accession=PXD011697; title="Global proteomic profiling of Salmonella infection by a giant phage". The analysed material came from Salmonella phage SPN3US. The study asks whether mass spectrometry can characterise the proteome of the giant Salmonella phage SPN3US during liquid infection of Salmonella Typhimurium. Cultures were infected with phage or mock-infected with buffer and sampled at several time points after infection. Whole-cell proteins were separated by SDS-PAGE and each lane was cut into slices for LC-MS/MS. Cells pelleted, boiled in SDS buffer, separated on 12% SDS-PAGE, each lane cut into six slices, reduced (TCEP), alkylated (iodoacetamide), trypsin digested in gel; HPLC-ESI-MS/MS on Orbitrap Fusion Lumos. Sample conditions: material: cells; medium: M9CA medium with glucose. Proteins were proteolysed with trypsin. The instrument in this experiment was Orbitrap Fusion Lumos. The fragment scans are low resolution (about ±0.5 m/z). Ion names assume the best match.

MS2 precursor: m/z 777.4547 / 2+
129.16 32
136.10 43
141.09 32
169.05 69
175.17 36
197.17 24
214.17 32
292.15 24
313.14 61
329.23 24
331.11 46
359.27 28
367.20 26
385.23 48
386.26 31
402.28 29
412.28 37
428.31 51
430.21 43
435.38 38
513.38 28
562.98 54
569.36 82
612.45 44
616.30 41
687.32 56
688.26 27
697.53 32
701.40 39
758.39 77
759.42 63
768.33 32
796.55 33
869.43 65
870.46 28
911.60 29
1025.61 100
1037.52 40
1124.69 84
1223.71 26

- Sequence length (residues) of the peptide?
  Peptide length = 15 residues.

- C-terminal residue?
  Arginine, symbol R.

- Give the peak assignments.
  [(175.17, "y1 +R"), (359.27, "y3 +LA"), (569.36, "y5 +PL"), (697.53, "y6 +K"), (796.55, "y7 +V"), (911.60, "y8 +D"), (1025.61, "y9 +N"), (513.38, "y9++"), (1124.69, "y10 +V"), (562.98, "y10++"), (1223.71, "y11 +V"), (612.45, "y11++"), (331.11, "b4"), (430.21, "b5 +V"), (758.39, "b8 +VND"), (214.17, "b3-H2O"), (313.14, "b4-H2O"), (412.28, "b5-H2O"), (402.28, "a5"), (768.33, "precursor-H2O++")]

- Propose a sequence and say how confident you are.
  1. GSSVVVNDVKPLLAR, 0.99

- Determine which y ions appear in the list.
  y1, y3, y5, y6, y7, y8, y9, y10 and y11.